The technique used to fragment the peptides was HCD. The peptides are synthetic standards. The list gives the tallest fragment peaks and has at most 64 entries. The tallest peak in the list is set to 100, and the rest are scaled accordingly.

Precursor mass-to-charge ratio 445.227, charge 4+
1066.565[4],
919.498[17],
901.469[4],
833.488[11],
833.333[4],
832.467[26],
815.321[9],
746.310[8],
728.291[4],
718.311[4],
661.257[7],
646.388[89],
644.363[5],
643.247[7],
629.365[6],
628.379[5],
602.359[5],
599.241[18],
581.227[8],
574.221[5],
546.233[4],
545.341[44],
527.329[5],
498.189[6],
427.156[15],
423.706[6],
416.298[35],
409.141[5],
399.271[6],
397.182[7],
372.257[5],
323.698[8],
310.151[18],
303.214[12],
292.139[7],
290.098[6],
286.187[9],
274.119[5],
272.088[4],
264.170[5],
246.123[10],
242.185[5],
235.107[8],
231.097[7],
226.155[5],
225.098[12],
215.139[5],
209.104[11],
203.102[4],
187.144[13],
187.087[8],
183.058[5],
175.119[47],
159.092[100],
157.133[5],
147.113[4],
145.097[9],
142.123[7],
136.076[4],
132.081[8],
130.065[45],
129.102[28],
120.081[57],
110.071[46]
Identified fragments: H immonium at 110.071, F immonium at 120.081, W immonium at 159.092, y1+ at 175.119, a2+ at 187.144, internal-TE-CO at 203.102, internal-AH at 209.104, b2+ at 215.139, internal-HS at 225.098, internal-TE at 231.097, internal-FS at 235.107, internal-LK at 242.185, internal-SW-CO at 246.123, y4-H2O++ at 264.170, internal-SSD-H2O at 272.088, internal-SW at 274.119, y2-NH3+ at 286.187, internal-SSD at 290.098, internal-TAH-H2O at 292.139, y2+ at 303.214, internal-TAH at 310.151, y5++ at 323.698, internal-TAHS at 397.182, y3-NH3+ at 399.271, y3+ at 416.298, internal-HSSD at 427.156, y4-H2O+ at 527.329, y4+ at 545.341, y5-H2O+ at 628.379, y5-NH3+ at 629.365, y5+ at 646.388, y6+ at 832.467, y7+ at 919.498, y8+ at 1066.565
Interpretation: ITAHSSDFSWTELKR
Posterior probability: 99%
Modifications: none
Elemental formula: C79H120N22O25
Theoretical neutral mass: 1776.8795 Da
Share of listed intensity explained: 72%
Bond coverage: 9 of 14
Order not fixed by the main ion series: I1-T2, A3-D7